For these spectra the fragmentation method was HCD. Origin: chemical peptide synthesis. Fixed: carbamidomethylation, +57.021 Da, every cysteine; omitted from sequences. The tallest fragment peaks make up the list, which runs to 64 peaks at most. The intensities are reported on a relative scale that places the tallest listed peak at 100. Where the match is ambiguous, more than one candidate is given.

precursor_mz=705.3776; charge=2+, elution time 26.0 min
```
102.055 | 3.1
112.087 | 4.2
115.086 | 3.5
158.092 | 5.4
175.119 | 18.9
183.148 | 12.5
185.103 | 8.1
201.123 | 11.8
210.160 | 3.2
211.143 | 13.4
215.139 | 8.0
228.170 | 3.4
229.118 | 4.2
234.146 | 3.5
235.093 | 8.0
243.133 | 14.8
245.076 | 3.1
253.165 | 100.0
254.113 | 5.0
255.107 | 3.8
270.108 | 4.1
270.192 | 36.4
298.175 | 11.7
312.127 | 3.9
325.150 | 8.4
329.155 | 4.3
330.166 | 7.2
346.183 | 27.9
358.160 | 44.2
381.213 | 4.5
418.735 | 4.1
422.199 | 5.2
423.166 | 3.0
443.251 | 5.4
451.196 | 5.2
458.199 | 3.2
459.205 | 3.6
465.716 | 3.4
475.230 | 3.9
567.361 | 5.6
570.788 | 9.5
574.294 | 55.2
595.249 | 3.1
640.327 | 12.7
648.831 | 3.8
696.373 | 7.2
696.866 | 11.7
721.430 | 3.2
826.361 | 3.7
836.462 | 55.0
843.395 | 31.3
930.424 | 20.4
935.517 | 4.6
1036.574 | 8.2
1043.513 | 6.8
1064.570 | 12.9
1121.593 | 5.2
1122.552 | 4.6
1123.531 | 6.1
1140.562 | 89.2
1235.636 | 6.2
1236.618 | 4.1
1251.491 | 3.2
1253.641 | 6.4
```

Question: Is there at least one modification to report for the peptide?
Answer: None to report.

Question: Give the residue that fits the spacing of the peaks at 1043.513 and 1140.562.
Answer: The distance between the peaks is 97.049, which fits the residue mass of proline (P), 97.053.

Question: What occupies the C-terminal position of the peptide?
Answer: Arginine, symbol R.

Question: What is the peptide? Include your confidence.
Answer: LRPLSPGDVEGNR [0.99]

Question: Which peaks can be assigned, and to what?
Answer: 102.055 (imm E); 112.087 (imm R-NH3); 158.092 (y1-NH3); 175.119 (y1); 183.148 (int PL-CO); 201.123 (int LS); 211.143 (int PL); 229.118 (int VE); 253.165 (b2-NH3); 270.108 (int PGD); 270.192 (b2); 298.175 (int PLS); 329.155 (y3-NH3); 346.183 (y3); 418.735 (b8 2+); 422.199 (y8 2+); 458.199 (y4-NH3); 465.716 (y9 2+); 475.230 (y4); 567.361 (b5); 570.788 (y11 2+); 574.294 (y5); 640.327 (y12-NH3 2+); 648.831 (y12 2+); 696.373 (prec-H2O 2+); 696.866 (prec-NH3 2+); 721.430 (b7); 826.361 (y8-NH3); 836.462 (b8); 843.395 (y8); 930.424 (y9); 1036.574 (a10); 1043.513 (y10); 1064.570 (b10); 1121.593 (b11); 1122.552 (y11-H2O); 1123.531 (y11-NH3); 1140.562 (y11); 1235.636 (b12)

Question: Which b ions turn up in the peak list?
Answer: b2, b5, b7, b8, b10, b11 and b12.

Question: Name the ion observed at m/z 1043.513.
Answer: m/z 1043.513 is due to y10, that is, the last 10 residues (LSPGDVEGNR), charge 1+.

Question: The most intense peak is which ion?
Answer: m/z 253.165 is b2-NH3: the first 2 residues (LR), charge 1+ after loss of ammonia.